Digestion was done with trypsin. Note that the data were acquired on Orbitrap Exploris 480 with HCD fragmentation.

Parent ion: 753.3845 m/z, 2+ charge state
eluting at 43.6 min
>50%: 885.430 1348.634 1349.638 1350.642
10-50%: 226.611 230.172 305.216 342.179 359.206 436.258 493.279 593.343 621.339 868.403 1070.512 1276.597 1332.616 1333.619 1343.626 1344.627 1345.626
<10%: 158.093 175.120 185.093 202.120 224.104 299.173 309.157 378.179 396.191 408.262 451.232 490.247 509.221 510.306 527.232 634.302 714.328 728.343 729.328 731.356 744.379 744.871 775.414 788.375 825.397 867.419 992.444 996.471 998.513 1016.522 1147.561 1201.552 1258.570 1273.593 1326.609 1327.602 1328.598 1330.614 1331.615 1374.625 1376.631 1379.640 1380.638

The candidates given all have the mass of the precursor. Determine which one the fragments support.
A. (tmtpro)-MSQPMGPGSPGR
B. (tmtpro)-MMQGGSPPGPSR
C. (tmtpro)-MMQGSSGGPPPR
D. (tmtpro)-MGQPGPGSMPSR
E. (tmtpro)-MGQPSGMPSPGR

D. Count of matched b and y ions: 4 for A, 6 for B, 4 for C, 14 for D and 8 for E.

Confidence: 99%
Peak assignments: {"y9+": 885.430, "b3+": 621.339, "y11+": 1070.512, "y3-NH3+": 342.179, "a3+": 593.343, "y9-NH3+": 868.403, "b1+": 436.258, "y3+": 359.206, "b2+": 493.279, "tag ion": 305.216, "y1+": 175.120, "b5+": 775.414, "y7+": 731.356, "y4+": 490.247, "y7-NH3+": 714.328, "int. PGPGSM": 527.232, "precursor-H2O++": 744.379, "a1+": 408.262, "precursor-NH3++": 744.871, "y8+": 788.375, "b8+": 1016.522, "int. PGPG": 309.157, "int. PGPGS": 396.191, "y9-H2O+": 867.419, "b8-H2O+": 998.513, "y10-NH3+": 996.471, "b9+": 1147.561, "y6+": 634.302, "y1-NH3+": 158.093}